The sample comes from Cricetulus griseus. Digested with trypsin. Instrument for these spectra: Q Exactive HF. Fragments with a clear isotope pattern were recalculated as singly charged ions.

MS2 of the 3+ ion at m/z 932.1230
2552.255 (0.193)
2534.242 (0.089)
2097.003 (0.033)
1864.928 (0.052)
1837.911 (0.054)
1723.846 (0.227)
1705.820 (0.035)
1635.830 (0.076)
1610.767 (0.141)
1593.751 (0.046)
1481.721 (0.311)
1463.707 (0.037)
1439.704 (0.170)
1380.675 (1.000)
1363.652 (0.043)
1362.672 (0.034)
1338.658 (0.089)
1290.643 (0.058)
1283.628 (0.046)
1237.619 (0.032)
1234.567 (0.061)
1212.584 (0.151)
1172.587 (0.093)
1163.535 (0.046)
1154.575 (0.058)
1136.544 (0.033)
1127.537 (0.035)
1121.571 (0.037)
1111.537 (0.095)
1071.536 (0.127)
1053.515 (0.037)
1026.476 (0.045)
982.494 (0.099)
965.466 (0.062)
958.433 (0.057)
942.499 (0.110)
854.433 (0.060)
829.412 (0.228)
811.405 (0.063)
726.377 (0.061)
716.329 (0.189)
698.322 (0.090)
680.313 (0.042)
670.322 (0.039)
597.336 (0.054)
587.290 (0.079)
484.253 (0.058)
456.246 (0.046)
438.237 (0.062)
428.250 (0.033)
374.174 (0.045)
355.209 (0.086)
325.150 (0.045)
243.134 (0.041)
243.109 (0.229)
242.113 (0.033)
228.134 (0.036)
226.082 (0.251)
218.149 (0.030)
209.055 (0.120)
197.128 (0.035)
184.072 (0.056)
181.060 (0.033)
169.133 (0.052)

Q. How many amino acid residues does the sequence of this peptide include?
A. Number of residues: 25.

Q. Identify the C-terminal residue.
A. The residue is lysine (K).

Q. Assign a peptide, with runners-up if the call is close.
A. {"NQPGSTLMEILETPATEQQELEHAK": "99%"}

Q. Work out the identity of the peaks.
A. 218.149 y_2; 226.082 b_2-NH3; 242.113 int. PGS; 243.109 b_2; 243.134 int. EI; 355.209 y_3; 374.174 int. LME; 456.246 int. PGSTL; 484.253 y_4; 597.336 y_5; 726.377 y_6; 854.433 y_7; 958.433 b_9; 965.466 y_8-NH3; 982.494 y_8; 1111.537 y_9; 1212.584 y_10; 1283.628 y_11; 1362.672 y_12-H2O; 1363.652 y_12-NH3; 1380.675 y_12; 1463.707 y_13-H2O; 1481.721 y_13; 1593.751 y_14-NH3; 1610.767 y_14; 1723.846 y_15; 2097.003 y_18; 2534.242 y_23-H2O; 2552.255 y_23

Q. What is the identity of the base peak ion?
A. The ion y_12 gives the peak at m/z 1380.675; it corresponds to the last 12 residues (PATEQQELEHAK), charge 1+.

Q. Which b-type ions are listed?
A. b2 and b9.